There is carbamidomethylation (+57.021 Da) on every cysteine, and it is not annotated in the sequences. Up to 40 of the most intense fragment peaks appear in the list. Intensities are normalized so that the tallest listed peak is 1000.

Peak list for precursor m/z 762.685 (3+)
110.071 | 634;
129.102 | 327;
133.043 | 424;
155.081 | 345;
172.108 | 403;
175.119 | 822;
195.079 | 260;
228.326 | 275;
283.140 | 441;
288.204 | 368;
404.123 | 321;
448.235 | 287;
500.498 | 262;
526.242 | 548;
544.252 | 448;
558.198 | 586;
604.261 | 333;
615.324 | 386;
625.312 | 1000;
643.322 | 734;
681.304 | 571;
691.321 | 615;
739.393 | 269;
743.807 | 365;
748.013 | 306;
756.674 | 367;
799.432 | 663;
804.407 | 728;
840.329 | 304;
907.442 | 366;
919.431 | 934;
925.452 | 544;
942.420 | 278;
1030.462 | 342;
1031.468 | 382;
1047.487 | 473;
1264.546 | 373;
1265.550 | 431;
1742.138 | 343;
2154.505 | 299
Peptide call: TGFHTVPGQPGCQDINECLR
Conf.: secure, 99%
Other contenders: -
Modified residues: only the fixed ones | Calculated mass: 2285.0317 Da | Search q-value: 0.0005 | Observed mass: 2285.033 Da | Order not fixed by the main ion series: T1-T5, P7-Q9, N16-E17
Fragment assignments: {"H immonium": 110.071, "C(cam) immonium": 133.043, "PG internal": 155.081, "y1": 175.119, "PGQ internal": 283.140, "y2": 288.204, "CQD internal": 404.123, "y3": 448.235, "b5-H2O": 526.242, "b5": 544.252, "PGCQD internal": 558.198, "y9^2": 604.261, "a6": 615.324, "b6-H2O": 625.312, "b6": 643.322, "y11^2": 681.304, "y5": 691.321, "precursor-H2O^3": 756.674, "y6": 804.407, "b9-H2O": 907.442, "y7": 919.431, "b9": 925.452, "y8-NH3": 1030.462, "y8-NH3 iso1": 1031.468, "y8": 1047.487, "y10": 1264.546, "y10 iso1": 1265.550}

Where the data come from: Digestion protease: trypsin. Measured on Q Exactive.